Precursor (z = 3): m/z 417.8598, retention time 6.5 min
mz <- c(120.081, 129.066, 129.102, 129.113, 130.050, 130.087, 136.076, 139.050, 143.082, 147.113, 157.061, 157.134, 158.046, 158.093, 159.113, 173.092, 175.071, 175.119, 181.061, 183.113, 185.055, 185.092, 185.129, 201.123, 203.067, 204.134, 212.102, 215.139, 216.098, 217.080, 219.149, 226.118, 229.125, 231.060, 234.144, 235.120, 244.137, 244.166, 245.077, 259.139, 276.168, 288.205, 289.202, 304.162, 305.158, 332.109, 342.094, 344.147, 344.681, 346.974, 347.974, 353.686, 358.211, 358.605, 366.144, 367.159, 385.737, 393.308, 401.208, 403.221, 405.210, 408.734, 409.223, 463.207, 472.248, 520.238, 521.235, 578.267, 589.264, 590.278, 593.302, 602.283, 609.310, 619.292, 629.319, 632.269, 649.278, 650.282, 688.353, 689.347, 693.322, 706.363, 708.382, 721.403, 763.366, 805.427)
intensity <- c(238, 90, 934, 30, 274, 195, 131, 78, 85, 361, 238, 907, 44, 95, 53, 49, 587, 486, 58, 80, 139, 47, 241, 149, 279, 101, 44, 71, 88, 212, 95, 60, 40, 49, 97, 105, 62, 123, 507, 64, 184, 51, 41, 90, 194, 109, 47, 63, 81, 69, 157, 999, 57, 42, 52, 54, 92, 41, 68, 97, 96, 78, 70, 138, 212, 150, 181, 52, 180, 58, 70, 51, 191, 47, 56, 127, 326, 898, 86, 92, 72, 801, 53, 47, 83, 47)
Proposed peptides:
* DSDEVPHNNPK: 0.99
Molecular formula: C51H78N16O21; Monoisotopic mass: 1250.5527 Da; Error: +3.9 ppm; Intensity explained: 39%; Bond coverage: 8 of 10
Assignments: 129.102 [y1-18]; 130.087 [y1-17]; 147.113 [y1]; 175.071 [a2]; 185.055 [b2-18]; 203.067 [b2]; 244.166 [y2]; 305.158 [y5(2+)]; 332.109 [internal SDE]; 344.147 [internal DEV]; 353.686 [y6(2+)]; 358.211 [y3]; 403.221 [y7(2+)]; 463.207 [internal PHNN]; 472.248 [y4]; 609.310 [y5]; 689.347 [y6-17]; 706.363 [y6]; 805.427 [y7]

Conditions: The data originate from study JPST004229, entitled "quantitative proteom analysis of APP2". Sampled organism(s): Arabidopsis thaliana. The study examines how Rubisco large subunit (RbcL) in Arabidopsis is processed at its N-terminus by chloroplast aminopeptidases (MetAP1C, AMPP2) and the acetyltransferase GNAT7. It asks how disrupting this pathway affects Rubisco assembly, stimulation and stability. This dataset is a quantitative proteome analysis related to AMPP2. Proteins were proteolysed with trypsin. The instrument was Orbitrap Exploris 480, and the fragmentation method was HCD.